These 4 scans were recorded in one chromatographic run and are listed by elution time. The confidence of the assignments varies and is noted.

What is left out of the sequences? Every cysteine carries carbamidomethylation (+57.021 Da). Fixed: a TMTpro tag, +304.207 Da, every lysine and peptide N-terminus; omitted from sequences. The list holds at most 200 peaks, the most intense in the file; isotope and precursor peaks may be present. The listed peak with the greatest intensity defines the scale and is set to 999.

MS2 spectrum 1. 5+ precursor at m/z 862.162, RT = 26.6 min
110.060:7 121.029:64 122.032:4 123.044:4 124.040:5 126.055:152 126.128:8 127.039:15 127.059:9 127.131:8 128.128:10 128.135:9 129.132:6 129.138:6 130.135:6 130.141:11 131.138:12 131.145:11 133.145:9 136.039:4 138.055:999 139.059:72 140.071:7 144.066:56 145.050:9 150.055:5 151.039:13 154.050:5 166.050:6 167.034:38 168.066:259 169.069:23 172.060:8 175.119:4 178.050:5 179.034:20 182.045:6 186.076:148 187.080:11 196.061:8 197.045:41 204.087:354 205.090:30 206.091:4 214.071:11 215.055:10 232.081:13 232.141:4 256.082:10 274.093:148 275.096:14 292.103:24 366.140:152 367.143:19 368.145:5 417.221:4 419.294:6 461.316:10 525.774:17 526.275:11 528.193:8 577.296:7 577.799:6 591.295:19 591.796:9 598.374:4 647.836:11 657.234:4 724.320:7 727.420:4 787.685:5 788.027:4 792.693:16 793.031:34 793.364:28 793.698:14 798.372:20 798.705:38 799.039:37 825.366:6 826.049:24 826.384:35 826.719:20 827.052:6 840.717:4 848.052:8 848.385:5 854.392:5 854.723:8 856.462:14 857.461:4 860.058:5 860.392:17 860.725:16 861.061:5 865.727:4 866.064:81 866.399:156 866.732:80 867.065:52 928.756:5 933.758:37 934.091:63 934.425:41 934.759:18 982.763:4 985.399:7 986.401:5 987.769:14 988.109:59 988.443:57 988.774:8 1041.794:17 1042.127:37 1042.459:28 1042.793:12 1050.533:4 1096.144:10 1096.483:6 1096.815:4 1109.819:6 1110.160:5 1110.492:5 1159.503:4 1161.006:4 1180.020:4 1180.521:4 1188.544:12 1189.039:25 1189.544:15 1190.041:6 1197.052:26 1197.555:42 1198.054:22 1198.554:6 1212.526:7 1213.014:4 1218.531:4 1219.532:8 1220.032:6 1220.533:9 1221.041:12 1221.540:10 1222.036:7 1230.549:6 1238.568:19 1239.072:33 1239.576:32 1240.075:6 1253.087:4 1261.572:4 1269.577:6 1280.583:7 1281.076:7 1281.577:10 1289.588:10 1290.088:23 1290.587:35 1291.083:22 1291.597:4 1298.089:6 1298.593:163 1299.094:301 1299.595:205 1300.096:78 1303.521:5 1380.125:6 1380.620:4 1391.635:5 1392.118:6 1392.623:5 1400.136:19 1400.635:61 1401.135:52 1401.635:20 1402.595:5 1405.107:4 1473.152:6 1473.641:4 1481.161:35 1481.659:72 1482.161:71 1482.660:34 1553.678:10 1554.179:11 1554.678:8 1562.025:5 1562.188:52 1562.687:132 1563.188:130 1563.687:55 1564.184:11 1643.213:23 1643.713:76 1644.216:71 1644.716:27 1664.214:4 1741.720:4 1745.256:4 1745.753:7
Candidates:
1) RHEEGHMLN[Glycan:HexNAc4Hex5NeuAc1]CTCFGQGR: 0.90
Matched peaks:
| m/z | ion |
|---|---|
| 461.32 | b1 |
| 856.46 | b4 |
| 525.77 | b6++ |
| 591.30 | b7++ |
| 647.84 | b8++ |
| 138.06 | HexNAc fragment oxonium |
| 144.07 | HexNAc fragment oxonium |
| 168.07 | HexNAc-2H2O oxonium |
| 186.08 | HexNAc-H2O oxonium |
| 204.09 | HexNAc oxonium |
| 274.09 | NeuAc-H2O oxonium |
| 292.10 | NeuAc oxonium |
| 366.14 | HexHexNAc oxonium |
| 798.37 | Y0+++ |
| 866.06 | Y1+++ |
| 933.76 | Y2+++ |
| 987.77 | Y3+++ |
| 1041.79 | Y4+++ |
| 1197.05 | Y0++ |
| 1298.59 | Y1++ |
| 1400.14 | Y2++ |
| 1481.16 | Y3++ |
| 1562.19 | Y4++ |
| 1643.21 | Y5++ |
| 126.13 | tag reporter |
| 127.13 | tag reporter |
| 128.13 | tag reporter |
| 128.14 | tag reporter |
| 129.13 | tag reporter |
| 129.14 | tag reporter |
| 130.14 | tag reporter |
| 130.14 | tag reporter |
| 131.14 | tag reporter |
| 131.15 | tag reporter |
| 133.15 | tag reporter |
| 139.06 | HexNAc fragment oxonium isotope |
| 169.07 | HexNAc-2H2O oxonium isotope |
| 187.08 | HexNAc-H2O oxonium isotope |
| 205.09 | HexNAc oxonium isotope |
| 206.09 | HexNAc oxonium 2nd isotope |
| 275.10 | NeuAc-H2O oxonium isotope |
| 367.14 | HexHexNAc oxonium isotope |
| 368.15 | HexHexNAc oxonium 2nd isotope |
| 526.28 | b6++ isotope |
| 591.80 | b7++ isotope |
| 798.71 | Y0+++ isotope |
| 799.04 | Y0+++ 2nd isotope |
| 857.46 | b4 isotope |
| 866.40 | Y1+++ isotope |
| 866.73 | Y1+++ 2nd isotope |
| 867.07 | Y1+++ 3rd isotope |
| 934.09 | Y2+++ isotope |
| 934.43 | Y2+++ 2nd isotope |
| 934.76 | Y2+++ 3rd isotope |
| 1042.13 | Y4+++ isotope |
| 1042.46 | Y4+++ 2nd isotope |
| 1042.79 | Y4+++ 3rd isotope |
| 1197.56 | Y0++ isotope |
| 1198.05 | Y0++ 2nd isotope |
| 1198.55 | Y0++ 3rd isotope |
| 1299.09 | Y1++ isotope |
| 1299.60 | Y1++ 2nd isotope |
| 1300.10 | Y1++ 3rd isotope |
| 1400.64 | Y2++ isotope |
| 1401.14 | Y2++ 2nd isotope |
| 1401.64 | Y2++ 3rd isotope |
| 1481.66 | Y3++ isotope |
| 1482.16 | Y3++ 2nd isotope |
| 1482.66 | Y3++ 3rd isotope |
| 1562.69 | Y4++ isotope |
| 1563.19 | Y4++ 2nd isotope |
| 1563.69 | Y4++ 3rd isotope |
| 1643.71 | Y5++ isotope |
| 1644.22 | Y5++ 2nd isotope |
| 1644.72 | Y5++ 3rd isotope |

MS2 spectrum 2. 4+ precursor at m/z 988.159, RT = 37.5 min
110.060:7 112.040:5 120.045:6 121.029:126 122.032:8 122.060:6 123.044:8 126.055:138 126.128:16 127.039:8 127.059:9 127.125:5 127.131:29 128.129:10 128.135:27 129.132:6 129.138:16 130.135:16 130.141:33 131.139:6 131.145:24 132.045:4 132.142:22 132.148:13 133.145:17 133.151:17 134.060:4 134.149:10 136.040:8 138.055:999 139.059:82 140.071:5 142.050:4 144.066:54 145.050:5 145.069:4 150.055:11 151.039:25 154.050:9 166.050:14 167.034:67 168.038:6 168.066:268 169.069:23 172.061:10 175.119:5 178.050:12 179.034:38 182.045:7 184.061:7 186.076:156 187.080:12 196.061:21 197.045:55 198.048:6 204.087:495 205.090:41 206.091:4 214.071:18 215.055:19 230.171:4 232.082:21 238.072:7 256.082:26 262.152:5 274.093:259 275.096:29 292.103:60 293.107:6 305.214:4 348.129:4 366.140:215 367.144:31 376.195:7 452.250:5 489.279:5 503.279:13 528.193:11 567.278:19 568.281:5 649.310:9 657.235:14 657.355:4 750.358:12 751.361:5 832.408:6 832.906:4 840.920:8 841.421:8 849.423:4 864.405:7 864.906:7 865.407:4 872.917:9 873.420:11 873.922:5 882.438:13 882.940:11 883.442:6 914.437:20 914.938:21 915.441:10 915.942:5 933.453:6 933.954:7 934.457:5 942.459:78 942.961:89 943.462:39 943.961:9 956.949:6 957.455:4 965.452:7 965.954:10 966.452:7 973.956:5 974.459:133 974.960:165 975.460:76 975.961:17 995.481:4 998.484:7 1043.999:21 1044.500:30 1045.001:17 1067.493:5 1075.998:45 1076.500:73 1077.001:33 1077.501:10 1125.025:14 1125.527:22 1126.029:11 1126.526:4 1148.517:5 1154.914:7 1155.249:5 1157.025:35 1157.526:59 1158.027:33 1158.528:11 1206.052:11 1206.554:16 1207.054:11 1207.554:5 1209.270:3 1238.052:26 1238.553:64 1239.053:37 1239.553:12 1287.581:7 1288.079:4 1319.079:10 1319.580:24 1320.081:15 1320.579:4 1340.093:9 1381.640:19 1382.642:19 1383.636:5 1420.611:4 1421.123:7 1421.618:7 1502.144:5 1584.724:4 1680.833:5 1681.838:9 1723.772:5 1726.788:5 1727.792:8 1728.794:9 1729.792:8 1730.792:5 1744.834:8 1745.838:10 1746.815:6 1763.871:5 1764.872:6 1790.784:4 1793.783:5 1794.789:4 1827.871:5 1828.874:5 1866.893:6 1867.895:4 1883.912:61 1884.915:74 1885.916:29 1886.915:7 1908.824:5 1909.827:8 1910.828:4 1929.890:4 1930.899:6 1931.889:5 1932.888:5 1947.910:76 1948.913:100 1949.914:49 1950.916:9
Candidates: none found

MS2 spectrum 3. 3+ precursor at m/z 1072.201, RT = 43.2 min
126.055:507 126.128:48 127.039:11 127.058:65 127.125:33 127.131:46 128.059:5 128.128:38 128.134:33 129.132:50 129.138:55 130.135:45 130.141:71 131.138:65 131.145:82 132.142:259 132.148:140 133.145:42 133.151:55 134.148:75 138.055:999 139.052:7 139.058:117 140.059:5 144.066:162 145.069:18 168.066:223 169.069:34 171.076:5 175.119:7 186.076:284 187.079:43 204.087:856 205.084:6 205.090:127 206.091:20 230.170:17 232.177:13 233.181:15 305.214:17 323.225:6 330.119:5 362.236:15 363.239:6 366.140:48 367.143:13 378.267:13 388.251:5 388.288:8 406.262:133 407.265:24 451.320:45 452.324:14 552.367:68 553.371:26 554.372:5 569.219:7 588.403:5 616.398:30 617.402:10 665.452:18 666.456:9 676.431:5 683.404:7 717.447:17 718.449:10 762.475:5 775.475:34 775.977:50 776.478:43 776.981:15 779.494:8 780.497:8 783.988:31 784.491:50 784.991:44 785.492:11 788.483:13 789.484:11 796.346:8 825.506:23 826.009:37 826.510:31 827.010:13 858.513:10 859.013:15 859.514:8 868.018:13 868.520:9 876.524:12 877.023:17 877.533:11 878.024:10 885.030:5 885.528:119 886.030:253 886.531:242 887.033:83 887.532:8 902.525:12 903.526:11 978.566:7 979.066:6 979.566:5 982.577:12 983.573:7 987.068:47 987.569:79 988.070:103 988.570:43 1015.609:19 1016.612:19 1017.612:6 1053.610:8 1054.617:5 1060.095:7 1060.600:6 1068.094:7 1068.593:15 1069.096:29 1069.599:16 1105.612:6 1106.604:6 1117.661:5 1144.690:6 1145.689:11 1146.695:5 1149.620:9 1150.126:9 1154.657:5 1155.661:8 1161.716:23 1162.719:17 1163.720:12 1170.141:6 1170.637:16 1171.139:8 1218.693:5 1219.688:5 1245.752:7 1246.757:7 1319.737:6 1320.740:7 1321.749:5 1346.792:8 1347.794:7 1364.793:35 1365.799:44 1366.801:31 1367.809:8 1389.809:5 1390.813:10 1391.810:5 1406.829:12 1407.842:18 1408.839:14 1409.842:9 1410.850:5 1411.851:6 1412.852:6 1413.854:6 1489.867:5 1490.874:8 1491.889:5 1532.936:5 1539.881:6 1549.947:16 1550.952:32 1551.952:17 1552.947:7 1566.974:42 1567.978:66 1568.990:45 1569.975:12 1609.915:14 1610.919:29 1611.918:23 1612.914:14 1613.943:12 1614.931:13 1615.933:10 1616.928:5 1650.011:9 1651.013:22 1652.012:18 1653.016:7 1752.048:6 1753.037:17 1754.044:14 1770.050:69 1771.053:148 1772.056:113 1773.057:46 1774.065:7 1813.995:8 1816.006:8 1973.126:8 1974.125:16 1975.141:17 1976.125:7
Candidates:
1) TPLTANITK carrying about 1648 Da of N-glycan of unsettled composition: 0.90
Matched peaks:
| m/z | ion |
|---|---|
| 451.32 | y1 |
| 552.37 | y2 |
| 665.45 | y3 |
| 1161.72 | y8 |
| 406.26 | b1 |
| 616.40 | b3 |
| 717.45 | b4 |
| 788.48 | b5 |
| 902.53 | b6 |
| 1015.61 | b7 |
| 378.27 | a1 |
| 138.06 | HexNAc fragment oxonium |
| 144.07 | HexNAc fragment oxonium |
| 168.07 | HexNAc-2H2O oxonium |
| 186.08 | HexNAc-H2O oxonium |
| 204.09 | HexNAc oxonium |
| 366.14 | HexHexNAc oxonium |
| 783.99 | Y0++ |
| 885.53 | Y1++ |
| 987.07 | Y2++ |
| 1566.97 | Y0 |
| 1770.05 | Y1 |
| 305.21 | intact tag |
| 126.13 | tag reporter |
| 127.13 | tag reporter |
| 127.13 | tag reporter |
| 128.13 | tag reporter |
| 128.13 | tag reporter |
| 129.13 | tag reporter |
| 129.14 | tag reporter |
| 130.14 | tag reporter |
| 130.14 | tag reporter |
| 131.14 | tag reporter |
| 131.15 | tag reporter |
| 132.14 | tag reporter |
| 132.15 | tag reporter |
| 133.15 | tag reporter |
| 133.15 | tag reporter |
| 134.15 | tag reporter |
| 139.06 | HexNAc fragment oxonium isotope |
| 145.07 | HexNAc fragment oxonium isotope |
| 169.07 | HexNAc-2H2O oxonium isotope |
| 187.08 | HexNAc-H2O oxonium isotope |
| 205.09 | HexNAc oxonium isotope |
| 206.09 | HexNAc oxonium 2nd isotope |
| 367.14 | HexHexNAc oxonium isotope |
| 407.27 | b1 isotope |
| 452.32 | y1 isotope |
| 553.37 | y2 isotope |
| 554.37 | y2 2nd isotope |
| 617.40 | b3 isotope |
| 666.46 | y3 isotope |
| 718.45 | b4 isotope |
| 784.49 | Y0++ isotope |
| 784.99 | Y0++ 2nd isotope |
| 785.49 | Y0++ 3rd isotope |
| 789.48 | b5 isotope |
| 903.53 | b6 isotope |
| 987.57 | Y2++ isotope |
| 988.07 | Y2++ 2nd isotope |
| 988.57 | Y2++ 3rd isotope |
| 1016.61 | b7 isotope |
| 1017.61 | b7 2nd isotope |
| 1162.72 | y8 isotope |
| 1163.72 | y8 2nd isotope |
| 1567.98 | Y0 isotope |
| 1568.99 | Y0 2nd isotope |

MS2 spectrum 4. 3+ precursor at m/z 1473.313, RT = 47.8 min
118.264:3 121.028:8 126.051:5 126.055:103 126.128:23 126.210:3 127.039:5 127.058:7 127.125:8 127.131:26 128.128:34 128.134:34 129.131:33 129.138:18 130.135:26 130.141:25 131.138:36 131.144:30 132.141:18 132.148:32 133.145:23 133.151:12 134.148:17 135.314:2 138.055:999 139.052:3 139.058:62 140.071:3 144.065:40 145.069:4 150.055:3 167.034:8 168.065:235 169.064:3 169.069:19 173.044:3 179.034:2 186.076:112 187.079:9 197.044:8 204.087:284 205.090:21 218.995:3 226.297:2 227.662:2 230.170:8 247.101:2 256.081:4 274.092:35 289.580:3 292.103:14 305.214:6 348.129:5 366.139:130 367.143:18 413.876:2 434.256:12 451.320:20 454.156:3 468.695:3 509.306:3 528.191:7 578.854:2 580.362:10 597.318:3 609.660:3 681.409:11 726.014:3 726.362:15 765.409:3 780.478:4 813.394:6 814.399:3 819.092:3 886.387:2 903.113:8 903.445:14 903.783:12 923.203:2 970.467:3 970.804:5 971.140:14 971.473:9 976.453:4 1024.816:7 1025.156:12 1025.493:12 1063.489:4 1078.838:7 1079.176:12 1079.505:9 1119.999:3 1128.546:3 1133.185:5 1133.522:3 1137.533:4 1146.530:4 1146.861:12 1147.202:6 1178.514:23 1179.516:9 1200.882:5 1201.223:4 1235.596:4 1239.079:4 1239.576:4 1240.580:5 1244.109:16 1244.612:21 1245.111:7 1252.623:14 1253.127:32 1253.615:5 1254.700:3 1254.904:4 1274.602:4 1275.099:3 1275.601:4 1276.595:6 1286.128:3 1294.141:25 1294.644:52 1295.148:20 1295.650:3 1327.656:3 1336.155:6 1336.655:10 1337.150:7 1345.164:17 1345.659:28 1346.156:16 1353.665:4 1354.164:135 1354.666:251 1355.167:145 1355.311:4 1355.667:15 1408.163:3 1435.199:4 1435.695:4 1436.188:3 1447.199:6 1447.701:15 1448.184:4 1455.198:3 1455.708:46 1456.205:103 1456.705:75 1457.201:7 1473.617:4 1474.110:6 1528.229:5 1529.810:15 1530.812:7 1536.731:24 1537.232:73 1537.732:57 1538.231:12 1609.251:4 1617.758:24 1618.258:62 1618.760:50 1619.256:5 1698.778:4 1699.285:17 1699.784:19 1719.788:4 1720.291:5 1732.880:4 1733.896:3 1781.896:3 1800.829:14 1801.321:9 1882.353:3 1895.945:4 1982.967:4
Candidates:
1) EYESYSDFERN[Glycan:HexNAc4Hex5NeuAc1]VTEK: 0.90
Matched peaks:
| m/z | ion |
|---|---|
| 451.32 | y1 |
| 681.41 | y3 |
| 434.26 | b1 |
| 726.36 | b3 |
| 1178.51 | b7 |
| 138.06 | HexNAc fragment oxonium |
| 144.07 | HexNAc fragment oxonium |
| 168.07 | HexNAc-2H2O oxonium |
| 186.08 | HexNAc-H2O oxonium |
| 204.09 | HexNAc oxonium |
| 274.09 | NeuAc-H2O oxonium |
| 292.10 | NeuAc oxonium |
| 366.14 | HexHexNAc oxonium |
| 1252.62 | Y0++ |
| 1354.16 | Y1++ |
| 1455.71 | Y2++ |
| 1536.73 | Y3++ |
| 1617.76 | Y4++ |
| 305.21 | intact tag |
| 126.13 | tag reporter |
| 127.13 | tag reporter |
| 127.13 | tag reporter |
| 128.13 | tag reporter |
| 128.13 | tag reporter |
| 129.13 | tag reporter |
| 129.14 | tag reporter |
| 130.14 | tag reporter |
| 130.14 | tag reporter |
| 131.14 | tag reporter |
| 131.14 | tag reporter |
| 132.14 | tag reporter |
| 132.15 | tag reporter |
| 133.15 | tag reporter |
| 133.15 | tag reporter |
| 134.15 | tag reporter |
| 139.06 | HexNAc fragment oxonium isotope |
| 145.07 | HexNAc fragment oxonium isotope |
| 169.07 | HexNAc-2H2O oxonium isotope |
| 187.08 | HexNAc-H2O oxonium isotope |
| 205.09 | HexNAc oxonium isotope |
| 367.14 | HexHexNAc oxonium isotope |
| 1179.52 | b7 isotope |
| 1253.13 | Y0++ isotope |
| 1354.67 | Y1++ isotope |
| 1355.17 | Y1++ 2nd isotope |
| 1355.67 | Y1++ 3rd isotope |
| 1456.21 | Y2++ isotope |
| 1456.71 | Y2++ 2nd isotope |
| 1457.20 | Y2++ 3rd isotope |
| 1537.23 | Y3++ isotope |
| 1537.73 | Y3++ 2nd isotope |
| 1538.23 | Y3++ 3rd isotope |
| 1618.26 | Y4++ isotope |
| 1618.76 | Y4++ 2nd isotope |
| 1619.26 | Y4++ 3rd isotope |

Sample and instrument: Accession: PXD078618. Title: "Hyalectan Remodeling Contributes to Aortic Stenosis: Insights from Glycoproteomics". Organism of origin: Homo sapiens. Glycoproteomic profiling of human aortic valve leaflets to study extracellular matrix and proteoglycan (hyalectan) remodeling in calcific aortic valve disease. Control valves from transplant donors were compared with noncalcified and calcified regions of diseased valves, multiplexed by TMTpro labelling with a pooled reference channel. Experimental condition: material: aortic valve leaflet; extract: guanidine HCl extract, glycopeptide enriched (HILIC-Z); multiplexed groups: control valve, noncalcified and calcified regions of diseased valve, pooled reference. Proteins were proteolysed with trypsin. Instrument used: Orbitrap Ascend. Fragmentation used: HCD.